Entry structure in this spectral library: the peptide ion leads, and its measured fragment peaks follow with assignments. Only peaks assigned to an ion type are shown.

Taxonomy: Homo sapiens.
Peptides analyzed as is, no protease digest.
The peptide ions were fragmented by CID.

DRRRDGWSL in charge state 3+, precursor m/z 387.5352
219.133(18.1) (y2)
272.134(12.1) (b2)
283.667(9.9) (b4-18(2+))
292.673(15.4) (b4(2+))
331.139(10.9) (internal GWS)
341.180(14.1) (b5-18(2+))
341.674(17.0) (b5-17(2+))
349.193(100.0) (y8(3+))
381.532(53.6) (p-18(3+))
381.861(27.8) (p-17(3+))
463.225(20.8) (b7-17(2+))
506.248(38.9) (b8-18(2+))
506.743(67.3) (b8-17(2+))
515.252(30.9) (b8(2+))
Posterior probability: 98%